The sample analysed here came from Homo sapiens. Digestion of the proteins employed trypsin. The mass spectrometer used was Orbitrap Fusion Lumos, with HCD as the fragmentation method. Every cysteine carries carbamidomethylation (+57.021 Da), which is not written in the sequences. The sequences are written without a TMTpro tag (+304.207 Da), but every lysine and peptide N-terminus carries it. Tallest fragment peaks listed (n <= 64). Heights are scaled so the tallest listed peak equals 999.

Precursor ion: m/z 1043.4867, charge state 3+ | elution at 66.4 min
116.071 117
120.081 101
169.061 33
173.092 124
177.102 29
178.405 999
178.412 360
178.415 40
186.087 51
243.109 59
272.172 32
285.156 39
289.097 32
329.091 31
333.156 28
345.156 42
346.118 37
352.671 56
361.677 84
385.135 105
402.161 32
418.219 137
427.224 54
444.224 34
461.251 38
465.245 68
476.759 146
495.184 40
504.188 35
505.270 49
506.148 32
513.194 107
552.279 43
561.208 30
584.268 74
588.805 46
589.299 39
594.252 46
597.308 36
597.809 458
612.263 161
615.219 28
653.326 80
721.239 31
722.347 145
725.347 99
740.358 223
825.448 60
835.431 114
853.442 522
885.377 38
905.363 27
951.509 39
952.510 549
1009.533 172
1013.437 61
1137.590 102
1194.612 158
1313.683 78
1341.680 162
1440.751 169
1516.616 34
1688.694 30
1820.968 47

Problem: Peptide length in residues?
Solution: 27 residues.

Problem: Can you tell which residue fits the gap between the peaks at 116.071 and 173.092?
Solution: The residue matching the gap of 57.021 is glycine (G), residue mass 57.021.

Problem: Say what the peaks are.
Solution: y1 (116.071); y2 (173.092); y16 (1688.694); b1 (465.245); b2 (552.279); b3 (653.326); b4 (740.358); b5 (853.442); b6 (952.510); b7 (1009.533); b8 (1137.590); b9 (1194.612); b10 (1341.680); b11 (1440.751); b4-18 (722.347); b5-18 (835.431); a5 (825.448); a10 (1313.683); internal GQ (186.087); internal GQG (243.109); internal VGQ (285.156); internal CQ (289.097); internal QGF (333.156); internal CQG (346.118); internal PDGD (385.135); internal CQGC (506.148); internal PDGDQ (513.194); internal PDGDQV (612.263); immonium F (120.081)

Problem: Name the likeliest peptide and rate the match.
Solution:
* CSTSLVGQGFVPDGDQVLCQGCSQAGP, 0.99

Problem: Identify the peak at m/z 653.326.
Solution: m/z 653.326 = b3; the first 3 residues (CST), charge 1+.

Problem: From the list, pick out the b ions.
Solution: b1, b2, b3, b4, b5, b6, b7, b8, b9, b10 and b11.

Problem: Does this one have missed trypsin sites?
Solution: None.

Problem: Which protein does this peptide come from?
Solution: Four and a half LIM domains protein 3 (FHL3, Q13643), residues 254 to 280.